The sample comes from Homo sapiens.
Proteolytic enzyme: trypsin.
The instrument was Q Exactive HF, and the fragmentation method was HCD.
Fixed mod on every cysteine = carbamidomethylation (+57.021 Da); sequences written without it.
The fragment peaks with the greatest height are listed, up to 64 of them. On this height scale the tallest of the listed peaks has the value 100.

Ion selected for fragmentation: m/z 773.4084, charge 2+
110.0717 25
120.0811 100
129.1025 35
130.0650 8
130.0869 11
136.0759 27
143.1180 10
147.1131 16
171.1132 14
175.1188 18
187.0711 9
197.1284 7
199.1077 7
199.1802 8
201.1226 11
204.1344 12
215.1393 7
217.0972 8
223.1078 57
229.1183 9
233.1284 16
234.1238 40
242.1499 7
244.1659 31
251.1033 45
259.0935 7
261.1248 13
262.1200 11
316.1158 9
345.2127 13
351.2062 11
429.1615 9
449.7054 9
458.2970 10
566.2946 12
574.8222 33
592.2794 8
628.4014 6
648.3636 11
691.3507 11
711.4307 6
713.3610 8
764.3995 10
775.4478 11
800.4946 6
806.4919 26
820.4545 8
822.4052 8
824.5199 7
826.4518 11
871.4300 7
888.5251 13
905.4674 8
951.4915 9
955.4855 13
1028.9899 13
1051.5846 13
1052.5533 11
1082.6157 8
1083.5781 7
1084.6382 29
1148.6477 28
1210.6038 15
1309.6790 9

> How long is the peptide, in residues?
It has 13 residues.

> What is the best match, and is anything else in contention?
SYFPYLM[Oxidation]AVLTPK (99%)

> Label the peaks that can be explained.
120.0811  immonium F
129.1025  y1-H2O
130.0869  y1-NH3
136.0759  immonium Y
143.1180  internal-AV-CO
147.1131  y1
171.1132  internal-AV
197.1284  internal-LT-H2O
199.1077  internal-TP
215.1393  internal-LT
223.1078  a2
233.1284  internal-PY-CO
244.1659  y2
251.1033  b2
261.1248  internal-PY
345.2127  y3
458.2970  y4
574.8222  y10++
592.2794  internal-PYLM[Oxidation]A
628.4014  y6
648.3636  y11++
691.3507  internal-PYLM[Oxidation]AV
764.3995  precursor-H2O++
775.4478  y7
824.5199  y8-CH4SO
888.5251  y8
1051.5846  y9
1084.6382  y10-CH4SO
1148.6477  y10

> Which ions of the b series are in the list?
b2.